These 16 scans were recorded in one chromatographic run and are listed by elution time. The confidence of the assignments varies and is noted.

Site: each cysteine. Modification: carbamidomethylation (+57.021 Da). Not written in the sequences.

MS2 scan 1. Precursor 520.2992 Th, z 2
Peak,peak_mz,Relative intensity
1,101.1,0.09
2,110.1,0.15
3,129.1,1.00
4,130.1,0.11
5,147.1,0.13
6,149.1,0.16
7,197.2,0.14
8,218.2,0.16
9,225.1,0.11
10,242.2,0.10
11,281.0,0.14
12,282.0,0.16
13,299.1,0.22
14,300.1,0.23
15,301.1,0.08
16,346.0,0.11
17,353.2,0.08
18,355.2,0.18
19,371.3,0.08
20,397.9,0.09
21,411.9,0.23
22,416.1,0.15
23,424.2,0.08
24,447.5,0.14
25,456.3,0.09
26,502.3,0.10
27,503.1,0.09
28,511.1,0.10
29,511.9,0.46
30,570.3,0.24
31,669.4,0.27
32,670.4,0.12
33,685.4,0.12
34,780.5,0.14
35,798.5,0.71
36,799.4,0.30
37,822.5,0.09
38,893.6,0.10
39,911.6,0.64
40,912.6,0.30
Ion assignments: a1+ (101.1) | H immonium (110.1) | y1-H2O+ (129.1) | y1+ (147.1) | y2+ (218.2) | b2-NH3+ (225.1) | b2+ (242.2) | b3-H2O+ (353.2) | y3+ (355.2) | b3+ (371.3) | b7++ (411.9) | b8++ or y8-H2O++ (447.5) | y8++ (456.3) | y5+ (570.3) | y6+ (669.4) | y6+ M+1 (670.4) | b6+ (685.4) | y7-H2O+ (780.5) | y7+ (798.5) | y7+ M+1 (799.4) | b7+ (822.5) | b8+ (893.6) | y8+ (911.6) | y8+ M+1 (912.6)
Peptide call: KLEVSQHAK
Estimated probability: 99%
Elemental formula: C45H78N14O14; Precursor mass error: +1.6 ppm; Residues whose order the peaks leave open: S5-Q6

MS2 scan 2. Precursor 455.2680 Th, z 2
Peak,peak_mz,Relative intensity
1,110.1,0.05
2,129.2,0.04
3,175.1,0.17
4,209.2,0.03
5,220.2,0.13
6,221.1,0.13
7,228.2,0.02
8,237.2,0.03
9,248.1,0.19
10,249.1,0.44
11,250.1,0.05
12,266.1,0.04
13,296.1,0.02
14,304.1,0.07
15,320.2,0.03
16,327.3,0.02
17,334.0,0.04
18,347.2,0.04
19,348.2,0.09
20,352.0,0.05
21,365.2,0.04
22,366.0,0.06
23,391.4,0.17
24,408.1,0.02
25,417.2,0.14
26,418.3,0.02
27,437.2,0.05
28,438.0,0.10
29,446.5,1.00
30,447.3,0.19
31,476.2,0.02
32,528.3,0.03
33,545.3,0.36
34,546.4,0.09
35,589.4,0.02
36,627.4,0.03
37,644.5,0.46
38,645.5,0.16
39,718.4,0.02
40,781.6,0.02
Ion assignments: H immonium (110.1) | y1+ (175.1) | b2-H2O+ (248.1) | b2-NH3+ (249.1) | b2+ (266.1) | y2+ (304.1) | b3-H2O+ (347.2) | b3-NH3+ (348.2) | b3+ (365.2) | y6++ (391.4) | y3+ (417.2) | y3+ M+1 (418.3) | prec-H2O++ (446.5) | b4-NH3+ (476.2) | y4-NH3+ (528.3) | y4+ (545.3) | y4+ M+1 (546.4) | b5-NH3+ (589.4) | y5-NH3+ (627.4) | y5+ (644.5) | y5+ M+1 (645.5) | b6-NH3+ (718.4) | y6+ (781.6)
Peptide call: QHVKLER
Estimated probability: 99%
Elemental formula: C39H68N14O11; Precursor mass error: +2.5 ppm; Residues whose order the peaks leave open: none

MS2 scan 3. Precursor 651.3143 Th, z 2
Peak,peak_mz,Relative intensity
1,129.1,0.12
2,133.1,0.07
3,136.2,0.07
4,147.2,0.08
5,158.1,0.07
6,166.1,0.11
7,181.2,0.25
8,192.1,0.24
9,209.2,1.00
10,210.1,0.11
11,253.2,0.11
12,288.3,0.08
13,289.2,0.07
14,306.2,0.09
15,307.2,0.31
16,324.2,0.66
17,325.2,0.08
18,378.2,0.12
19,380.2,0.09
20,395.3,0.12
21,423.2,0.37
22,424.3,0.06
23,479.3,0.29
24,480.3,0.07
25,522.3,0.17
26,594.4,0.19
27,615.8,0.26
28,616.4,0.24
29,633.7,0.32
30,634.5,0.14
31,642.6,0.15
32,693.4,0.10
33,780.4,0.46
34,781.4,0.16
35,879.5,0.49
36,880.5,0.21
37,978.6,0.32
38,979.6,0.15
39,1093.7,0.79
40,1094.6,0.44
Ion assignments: y1-H2O+ (129.1) | y1+ (147.2) | a2+ (181.2) | b2-NH3+ (192.1) | b2+ (209.2) | b3-H2O+ (306.2) | y2+ (307.2) | b3+ (324.2) | y3+ (378.2) | a4+ (395.3) | b4+ (423.2) | b4+ M+1 (424.3) | y4+ (479.3) | y4+ M+1 (480.3) | b5+ (522.3) | y5+ (594.4) | y11++ (615.8) | prec-H2O++ (642.6) | y6+ (693.4) | y7+ (780.4) | y7+ M+1 (781.4) | y8+ (879.5) | y8+ M+1 (880.5) | y9+ (978.6) | y9+ M+1 (979.6) | y10+ (1093.7) | y10+ M+1 (1094.6)
Peptide call: AHDVVSVDTACK
Estimated probability: 99%
Elemental formula: C53H88N16O20S; Precursor mass error: +4.5 ppm; Residues whose order the peaks leave open: none

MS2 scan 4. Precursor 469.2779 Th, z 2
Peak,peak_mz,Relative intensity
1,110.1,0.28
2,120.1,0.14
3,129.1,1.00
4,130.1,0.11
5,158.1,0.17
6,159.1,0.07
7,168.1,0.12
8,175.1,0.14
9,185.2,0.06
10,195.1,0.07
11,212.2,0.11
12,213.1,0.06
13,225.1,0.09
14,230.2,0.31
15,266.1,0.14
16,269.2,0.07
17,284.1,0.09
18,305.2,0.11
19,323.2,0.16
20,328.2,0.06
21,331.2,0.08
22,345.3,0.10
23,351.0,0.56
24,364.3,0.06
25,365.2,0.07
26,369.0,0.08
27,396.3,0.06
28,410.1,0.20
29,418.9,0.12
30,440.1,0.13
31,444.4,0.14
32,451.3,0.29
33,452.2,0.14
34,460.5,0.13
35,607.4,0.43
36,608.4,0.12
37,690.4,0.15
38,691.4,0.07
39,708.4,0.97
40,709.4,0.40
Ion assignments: y1-NH3+ (158.1) | y1+ (175.1) | b2-H2O+ (212.2) | b2+ (230.2) | y3-NH3+ (328.2) | b3+ (331.2) | y3+ (345.3) | y7++ (418.9) | y4+ (444.4) | prec-H2O++ (460.5) | y5+ (607.4) | y5+ M+1 (608.4) | y6-H2O+ (690.4) | y6+ (708.4) | y6+ M+1 (709.4)
Peptide call: TKTYVLGR
Estimated probability: 99%
Elemental formula: C42H72N12O12; Precursor mass error: +2.1 ppm; Residues whose order the peaks leave open: L6-G7

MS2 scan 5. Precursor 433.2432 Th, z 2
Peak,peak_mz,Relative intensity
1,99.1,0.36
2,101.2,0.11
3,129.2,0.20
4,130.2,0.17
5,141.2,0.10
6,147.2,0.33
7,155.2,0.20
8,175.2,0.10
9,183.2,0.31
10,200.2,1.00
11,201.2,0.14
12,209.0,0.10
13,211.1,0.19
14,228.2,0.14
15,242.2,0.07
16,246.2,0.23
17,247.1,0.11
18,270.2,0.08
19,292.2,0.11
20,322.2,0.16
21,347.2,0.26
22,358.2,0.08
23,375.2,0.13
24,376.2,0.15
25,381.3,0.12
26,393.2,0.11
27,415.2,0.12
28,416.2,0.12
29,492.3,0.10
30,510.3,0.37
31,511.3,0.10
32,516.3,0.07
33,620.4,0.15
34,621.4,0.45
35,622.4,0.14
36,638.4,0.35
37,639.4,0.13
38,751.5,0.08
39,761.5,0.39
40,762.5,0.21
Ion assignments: y1-H2O+ (129.2) | y1+ (147.2) | a2+ (200.2) | b2-NH3+ (211.1) | b2+ (228.2) | y2+ (246.2) | y3+ (347.2) | y6++ (376.2) | y4-H2O+ (492.3) | y4+ (510.3) | y4+ M+1 (511.3) | b5+ or y5-H2O+ (620.4) | y5-NH3+ (621.4) | y5-NH3+ M+1 (622.4) | y5+ (638.4) | y5+ M+1 (639.4) | y6+ (751.5)
Peptide call: NLQYTVK
Estimated probability: 99%
Elemental formula: C39H64N10O12; Precursor mass error: +1.5 ppm; Residues whose order the peaks leave open: none

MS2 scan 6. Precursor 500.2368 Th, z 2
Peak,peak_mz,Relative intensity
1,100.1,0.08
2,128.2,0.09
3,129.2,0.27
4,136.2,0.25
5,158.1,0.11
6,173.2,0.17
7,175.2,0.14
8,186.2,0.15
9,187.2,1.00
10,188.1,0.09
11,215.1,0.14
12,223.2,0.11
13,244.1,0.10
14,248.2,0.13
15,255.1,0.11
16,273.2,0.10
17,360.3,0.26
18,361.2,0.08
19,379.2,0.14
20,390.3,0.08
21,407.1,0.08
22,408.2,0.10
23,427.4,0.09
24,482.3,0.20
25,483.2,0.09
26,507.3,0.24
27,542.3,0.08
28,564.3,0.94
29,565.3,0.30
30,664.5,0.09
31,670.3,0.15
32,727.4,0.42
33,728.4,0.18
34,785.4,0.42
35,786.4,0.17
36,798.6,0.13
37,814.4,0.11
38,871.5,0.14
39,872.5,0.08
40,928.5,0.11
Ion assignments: y1-H2O+ (129.2) | b1+ (158.1) | y2+ (248.2) | b2-H2O+ (255.1) | b2+ (273.2) | b5+ (542.3) | y6+ (670.3) | y7+ (727.4) | y7+ M+1 (728.4)
Peptide call: [Acetyl]-DDGPDPLTK
Estimated probability: 90%
Elemental formula: C42H66N10O18; Precursor mass error: +3.4 ppm; Residues whose order the peaks leave open: P4-D5, P6-L7, T8-K9

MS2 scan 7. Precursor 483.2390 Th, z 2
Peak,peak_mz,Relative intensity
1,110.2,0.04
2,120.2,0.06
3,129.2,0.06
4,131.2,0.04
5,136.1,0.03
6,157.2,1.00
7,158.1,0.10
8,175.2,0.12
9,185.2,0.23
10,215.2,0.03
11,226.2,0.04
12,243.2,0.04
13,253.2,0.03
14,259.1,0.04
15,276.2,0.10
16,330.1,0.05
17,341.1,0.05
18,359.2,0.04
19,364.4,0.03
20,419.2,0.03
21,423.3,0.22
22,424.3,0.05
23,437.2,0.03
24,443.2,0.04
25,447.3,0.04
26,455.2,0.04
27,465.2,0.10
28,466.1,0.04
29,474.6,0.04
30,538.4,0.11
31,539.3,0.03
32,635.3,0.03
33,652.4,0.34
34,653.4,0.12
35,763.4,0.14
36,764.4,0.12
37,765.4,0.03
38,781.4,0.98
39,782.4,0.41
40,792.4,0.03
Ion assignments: F immonium (120.2) | a2+ or y1-H2O+ (157.2) | y1+ (175.2) | b2+ (185.2) | y2-NH3+ (259.1) | y2+ (276.2) | y3+ (423.3) | y3+ M+1 (424.3) | y4+ (538.4) | y4+ M+1 (539.3) | y5-NH3+ (635.3) | y5+ (652.4) | y5+ M+1 (653.4) | y6-H2O+ or a7+ (763.4) | y6+ (781.4) | y6+ M+1 (782.4)
Peptide call: AIENDFTR
Estimated probability: 99%
Elemental formula: C41H64N12O15; Precursor mass error: +2.1 ppm; Residues whose order the peaks leave open: A1-I2

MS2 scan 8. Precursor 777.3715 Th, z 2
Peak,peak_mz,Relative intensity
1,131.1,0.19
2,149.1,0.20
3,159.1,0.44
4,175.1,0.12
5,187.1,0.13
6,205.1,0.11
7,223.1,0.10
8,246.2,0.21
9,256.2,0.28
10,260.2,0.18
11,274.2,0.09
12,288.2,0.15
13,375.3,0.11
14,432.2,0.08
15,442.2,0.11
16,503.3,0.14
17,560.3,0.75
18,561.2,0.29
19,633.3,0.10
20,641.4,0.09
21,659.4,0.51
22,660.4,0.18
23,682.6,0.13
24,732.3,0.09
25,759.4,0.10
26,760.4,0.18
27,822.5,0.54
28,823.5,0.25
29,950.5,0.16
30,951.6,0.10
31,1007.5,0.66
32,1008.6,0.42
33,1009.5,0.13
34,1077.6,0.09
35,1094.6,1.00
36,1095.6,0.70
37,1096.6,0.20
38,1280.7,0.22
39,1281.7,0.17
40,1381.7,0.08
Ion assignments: none made
Peptide call: no reliable match

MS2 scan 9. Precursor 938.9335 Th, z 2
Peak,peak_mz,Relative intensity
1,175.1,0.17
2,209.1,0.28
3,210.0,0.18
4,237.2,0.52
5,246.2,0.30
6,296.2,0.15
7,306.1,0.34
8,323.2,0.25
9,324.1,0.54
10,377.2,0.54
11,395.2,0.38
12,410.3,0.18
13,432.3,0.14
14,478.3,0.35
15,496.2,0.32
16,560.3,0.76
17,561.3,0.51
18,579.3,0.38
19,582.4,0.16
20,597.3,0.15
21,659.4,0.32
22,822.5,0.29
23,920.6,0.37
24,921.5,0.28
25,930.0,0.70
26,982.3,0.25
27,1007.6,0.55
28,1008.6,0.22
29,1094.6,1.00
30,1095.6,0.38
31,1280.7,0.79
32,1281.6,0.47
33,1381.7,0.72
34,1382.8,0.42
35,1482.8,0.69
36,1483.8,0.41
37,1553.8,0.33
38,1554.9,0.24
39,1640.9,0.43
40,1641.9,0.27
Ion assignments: none made
Peptide call: none found

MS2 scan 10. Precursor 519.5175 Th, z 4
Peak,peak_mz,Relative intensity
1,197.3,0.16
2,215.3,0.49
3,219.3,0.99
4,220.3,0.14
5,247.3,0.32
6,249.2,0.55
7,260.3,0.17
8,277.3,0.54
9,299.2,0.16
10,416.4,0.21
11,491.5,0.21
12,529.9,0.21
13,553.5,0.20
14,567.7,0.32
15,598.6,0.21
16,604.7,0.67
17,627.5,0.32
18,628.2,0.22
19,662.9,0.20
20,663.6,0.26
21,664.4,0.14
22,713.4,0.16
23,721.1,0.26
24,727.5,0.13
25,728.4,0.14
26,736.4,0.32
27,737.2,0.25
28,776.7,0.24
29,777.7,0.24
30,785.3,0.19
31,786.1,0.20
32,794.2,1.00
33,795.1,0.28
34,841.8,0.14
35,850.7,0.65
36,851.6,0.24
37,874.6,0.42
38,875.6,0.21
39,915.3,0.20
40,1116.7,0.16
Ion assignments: a2+ (219.3) | b2+ (247.3) | y2+ (260.3) | y5++ (277.3) | y4+ (416.4) | y13+++ (491.5) | y14+++ (529.9) | y5+ (553.5) | y15+++ (567.7) | y11++ (627.5) | y12++ (662.9) | y13-H2O++ (727.5) | y13++ (736.4) | y14++ (794.2) | y15++ (850.7) | y8+ (874.6) | y8+ M+1 (875.6) | y16++ (915.3) | y10+ (1116.7)
Peptide call: VFEIDFAHNQPSHHGVIK
Estimated probability: 99%
Elemental formula: C95H139N27O26; Precursor mass error: +1.2 ppm; Residues whose order the peaks leave open: V1-F2, N9-Q10, P11-H13, G15-V16, I17-K18

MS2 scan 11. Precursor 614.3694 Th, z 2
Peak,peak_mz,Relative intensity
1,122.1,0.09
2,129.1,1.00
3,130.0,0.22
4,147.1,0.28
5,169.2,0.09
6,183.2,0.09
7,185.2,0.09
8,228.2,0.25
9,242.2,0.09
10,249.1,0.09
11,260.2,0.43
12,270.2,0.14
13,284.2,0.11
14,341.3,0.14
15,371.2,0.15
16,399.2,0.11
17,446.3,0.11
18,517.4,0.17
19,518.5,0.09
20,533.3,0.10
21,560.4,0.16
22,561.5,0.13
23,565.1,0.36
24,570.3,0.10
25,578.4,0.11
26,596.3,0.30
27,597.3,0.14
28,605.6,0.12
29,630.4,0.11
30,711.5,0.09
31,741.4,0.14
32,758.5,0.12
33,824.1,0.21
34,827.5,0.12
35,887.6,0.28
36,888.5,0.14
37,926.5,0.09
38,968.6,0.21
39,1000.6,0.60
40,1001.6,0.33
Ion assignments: none made
Peptide call: unidentified

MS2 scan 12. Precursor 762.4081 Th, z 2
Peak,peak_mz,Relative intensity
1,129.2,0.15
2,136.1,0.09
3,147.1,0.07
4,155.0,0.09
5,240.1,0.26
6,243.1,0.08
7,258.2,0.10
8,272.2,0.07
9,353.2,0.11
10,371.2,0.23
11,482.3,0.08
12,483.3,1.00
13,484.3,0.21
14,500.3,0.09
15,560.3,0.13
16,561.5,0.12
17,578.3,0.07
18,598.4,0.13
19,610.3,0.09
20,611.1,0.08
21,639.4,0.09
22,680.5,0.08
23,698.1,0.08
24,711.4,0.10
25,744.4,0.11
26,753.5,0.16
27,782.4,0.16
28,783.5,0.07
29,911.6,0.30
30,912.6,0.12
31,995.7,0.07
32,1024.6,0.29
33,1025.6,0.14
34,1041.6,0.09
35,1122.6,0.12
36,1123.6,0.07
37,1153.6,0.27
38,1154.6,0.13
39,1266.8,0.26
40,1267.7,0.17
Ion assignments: b2-H2O+ (240.1) | b2+ (258.2) | y2+ (272.2) | b3-H2O+ (353.2) | b3+ (371.2) | b4-H2O+ (482.3) | y4+ (483.3) | y4+ M+1 (484.3) | b4+ (500.3) | y5+ (598.4) | y12++ (698.1) | y6+ (711.4) | prec-H2O++ (753.5) | y7+ (782.4) | y7+ M+1 (783.5) | y8+ (911.6) | y8+ M+1 (912.6) | y9+ (1024.6) | y9+ M+1 (1025.6) | b9+ (1041.6) | y10+ (1153.6) | y10+ M+1 (1154.6) | y11+ (1266.8) | y11+ M+1 (1267.7)
Peptide call: EKLEIEALDPNPR
Estimated probability: 99%
Elemental formula: C66H110N18O23; Precursor mass error: +1.7 ppm; Residues whose order the peaks leave open: P10-N11, P12-R13

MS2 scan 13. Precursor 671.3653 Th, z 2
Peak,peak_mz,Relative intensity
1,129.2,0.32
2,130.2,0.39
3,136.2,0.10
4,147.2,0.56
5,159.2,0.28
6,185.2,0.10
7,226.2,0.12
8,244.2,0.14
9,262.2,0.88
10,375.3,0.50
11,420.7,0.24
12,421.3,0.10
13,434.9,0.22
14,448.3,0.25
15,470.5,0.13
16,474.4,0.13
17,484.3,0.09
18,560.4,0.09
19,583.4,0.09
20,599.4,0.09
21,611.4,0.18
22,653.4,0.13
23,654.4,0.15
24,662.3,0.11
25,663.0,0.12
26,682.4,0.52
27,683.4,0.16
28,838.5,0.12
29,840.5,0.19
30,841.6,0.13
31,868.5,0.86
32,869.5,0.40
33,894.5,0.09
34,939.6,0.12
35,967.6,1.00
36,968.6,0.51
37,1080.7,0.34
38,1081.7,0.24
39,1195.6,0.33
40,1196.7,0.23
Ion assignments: none made
Peptide call: none found

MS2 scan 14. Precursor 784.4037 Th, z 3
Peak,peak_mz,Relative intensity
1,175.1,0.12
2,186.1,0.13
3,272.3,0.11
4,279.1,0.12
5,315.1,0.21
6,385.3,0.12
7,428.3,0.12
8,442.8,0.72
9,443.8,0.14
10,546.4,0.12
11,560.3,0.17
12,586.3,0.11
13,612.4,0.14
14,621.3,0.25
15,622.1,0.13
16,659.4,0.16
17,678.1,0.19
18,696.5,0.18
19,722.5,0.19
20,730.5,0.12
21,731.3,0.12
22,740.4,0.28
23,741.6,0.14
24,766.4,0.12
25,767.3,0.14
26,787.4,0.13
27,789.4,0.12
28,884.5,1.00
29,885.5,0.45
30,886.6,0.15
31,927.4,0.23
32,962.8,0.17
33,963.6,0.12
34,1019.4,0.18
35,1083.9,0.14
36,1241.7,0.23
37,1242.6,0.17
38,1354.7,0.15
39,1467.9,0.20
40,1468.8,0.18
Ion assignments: y1+ (175.1) | b2+ (186.1) | b3+ (315.1) | b4+ (428.3) | y9++ (442.8) | y5+ (586.3) | b11-H2O++ or y17-H2O+++ (612.4) | b11++ (621.3) | b12++ (678.1) | y7+ (730.5) | y8+ (787.4) | y9+ (884.5) | y9+ M+1 (885.5) | y17++ (927.4) | y18++ (962.8) | y19++ (1019.4) | y20++ (1083.9) | b11+ (1241.7) | b11+ M+1 (1242.6) | b12+ (1354.7) | b13+ (1467.9) | b13+ M+1 (1468.8)
Peptide call: ANELAEDNRLDILPGGSPNSLR
Estimated probability: 99%
Elemental formula: C98H163N31O36; Precursor mass error: +0.7 ppm; Residues whose order the peaks leave open: A1-N2, E6-D11, G16-S17, P18-L21

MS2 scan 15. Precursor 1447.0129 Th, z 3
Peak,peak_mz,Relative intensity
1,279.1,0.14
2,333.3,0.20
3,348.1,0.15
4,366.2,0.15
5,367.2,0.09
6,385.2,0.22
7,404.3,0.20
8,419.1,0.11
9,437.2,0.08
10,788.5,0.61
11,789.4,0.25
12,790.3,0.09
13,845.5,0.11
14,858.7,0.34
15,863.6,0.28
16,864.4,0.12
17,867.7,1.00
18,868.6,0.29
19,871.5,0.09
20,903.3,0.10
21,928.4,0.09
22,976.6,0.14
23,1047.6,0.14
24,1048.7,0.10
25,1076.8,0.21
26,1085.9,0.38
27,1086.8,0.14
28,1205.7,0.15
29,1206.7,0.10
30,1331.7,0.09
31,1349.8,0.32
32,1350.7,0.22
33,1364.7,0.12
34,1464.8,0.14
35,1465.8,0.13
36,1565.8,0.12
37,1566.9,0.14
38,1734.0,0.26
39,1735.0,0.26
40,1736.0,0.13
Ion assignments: none made
Peptide call: unknown

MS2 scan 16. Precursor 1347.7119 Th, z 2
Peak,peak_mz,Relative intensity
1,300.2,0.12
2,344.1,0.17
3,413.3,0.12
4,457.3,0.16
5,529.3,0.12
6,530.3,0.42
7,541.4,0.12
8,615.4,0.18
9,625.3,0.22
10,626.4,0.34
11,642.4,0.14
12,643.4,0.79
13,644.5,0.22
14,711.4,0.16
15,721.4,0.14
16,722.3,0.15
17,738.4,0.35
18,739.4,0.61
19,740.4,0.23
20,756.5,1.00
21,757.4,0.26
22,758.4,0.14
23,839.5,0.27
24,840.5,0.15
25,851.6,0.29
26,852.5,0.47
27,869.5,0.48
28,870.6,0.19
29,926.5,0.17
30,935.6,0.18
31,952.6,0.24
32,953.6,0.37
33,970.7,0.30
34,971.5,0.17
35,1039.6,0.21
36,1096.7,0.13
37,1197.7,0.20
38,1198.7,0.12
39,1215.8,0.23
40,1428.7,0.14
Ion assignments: none made
Peptide call: none found

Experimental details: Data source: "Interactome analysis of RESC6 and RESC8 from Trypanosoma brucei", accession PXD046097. The sample is from Trypanosoma brucei. The study asks how the organizer protein RESC14 shapes protein interactions within the RNA editing substrate binding complex in Trypanosoma brucei mitochondria. RESC6 and RESC8 were TurboID-tagged in a RESC14 RNAi background, biotinylated mitochondrial proteins were pulled down with streptavidin, and the parental 29-13 cells served as the negative control. Experimental condition: strain: procyclic form 29-13; material: mitochondrial extract; extract: streptavidin pulldown of biotinylated proteins; genotype: parental (no TurboID). The digest was prepared with trypsin. Instrument used: Orbitrap Fusion Lumos. Fragmentation used: HCD. Low-resolution MS/MS; allow 0.5 m/z on fragment masses.